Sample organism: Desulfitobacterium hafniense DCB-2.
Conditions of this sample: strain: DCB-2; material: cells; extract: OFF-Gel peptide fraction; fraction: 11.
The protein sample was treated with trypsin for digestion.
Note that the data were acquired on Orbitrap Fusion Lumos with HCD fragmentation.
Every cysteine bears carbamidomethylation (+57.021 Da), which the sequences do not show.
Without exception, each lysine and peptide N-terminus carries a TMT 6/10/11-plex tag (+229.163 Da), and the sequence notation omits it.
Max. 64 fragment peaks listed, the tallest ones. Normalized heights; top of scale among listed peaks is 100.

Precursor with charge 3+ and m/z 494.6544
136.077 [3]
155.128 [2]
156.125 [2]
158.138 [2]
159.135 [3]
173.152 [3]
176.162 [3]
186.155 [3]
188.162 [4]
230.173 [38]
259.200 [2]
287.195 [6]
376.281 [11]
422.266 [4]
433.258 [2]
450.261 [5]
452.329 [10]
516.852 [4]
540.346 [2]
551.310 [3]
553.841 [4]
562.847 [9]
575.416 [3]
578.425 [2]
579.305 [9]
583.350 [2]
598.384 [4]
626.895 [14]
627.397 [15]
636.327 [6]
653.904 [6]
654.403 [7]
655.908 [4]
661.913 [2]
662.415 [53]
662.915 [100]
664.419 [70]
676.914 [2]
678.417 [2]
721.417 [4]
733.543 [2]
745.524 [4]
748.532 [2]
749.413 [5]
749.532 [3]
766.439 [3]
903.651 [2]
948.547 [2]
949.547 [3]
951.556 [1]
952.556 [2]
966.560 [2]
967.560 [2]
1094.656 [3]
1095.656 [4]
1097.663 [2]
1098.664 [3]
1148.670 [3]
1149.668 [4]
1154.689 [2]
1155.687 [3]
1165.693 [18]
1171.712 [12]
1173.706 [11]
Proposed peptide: GYEGLKK [99%]
Mods: only the fixed ones
Calculated monoisotopic mass: 1480.9222 Da
Precursor error: +12.9 ppm
Explained intensity: 23%
Cleavages seen: 6 of 6
Source protein: NADH dehydrogenase (Quinone) (Dhaf_1397, B8FNS8)
Organism: Desulfitobacterium hafniense
Order not shown by the fragments: none
What each peak is:
136.077 [3] <imm(Y)>
155.128 [2] <?>
156.125 [2] <?>
158.138 [2] <?>
159.135 [3] <?>
173.152 [3] <?>
176.162 [3] <?>
186.155 [3] <?>
188.162 [4] <?>
230.173 [38] <cleaved tag>
259.200 [2] <a1>
287.195 [6] <b1>
376.281 [11] <y1>
422.266 [4] <a2>
433.258 [2] <?>
450.261 [5] <b2>
452.329 [10] <y4++>
516.852 [4] <y5++>
540.346 [2] <?>
551.310 [3] <a3>
553.841 [4] <b6++>
562.847 [9] <?>
575.416 [3] <?>
578.425 [2] <?>
579.305 [9] <b3>
583.350 [2] <?>
598.384 [4] <y6++>
626.895 [14] <?>
627.397 [15] <?>
636.327 [6] <b4>
653.904 [6] <?>
654.403 [7] <?>
655.908 [4] <?>
661.913 [2] <?>
662.415 [53] <?>
662.915 [100] <?>
664.419 [70] <?>
676.914 [2] <?>
678.417 [2] <?>
721.417 [4] <a5>
733.543 [2] <y2>
745.524 [4] <?>
748.532 [2] <?>
749.413 [5] <b5>
749.532 [3] <?>
766.439 [3] <?>
903.651 [2] <y4>
948.547 [2] <?>
949.547 [3] <?>
951.556 [1] <?>
952.556 [2] <?>
966.560 [2] <?>
967.560 [2] <?>
1094.656 [3] <?>
1095.656 [4] <?>
1097.663 [2] <?>
1098.664 [3] <?>
1148.670 [3] <?>
1149.668 [4] <?>
1154.689 [2] <?>
1155.687 [3] <?>
1165.693 [18] <?>
1171.712 [12] <?>
1173.706 [11] <?>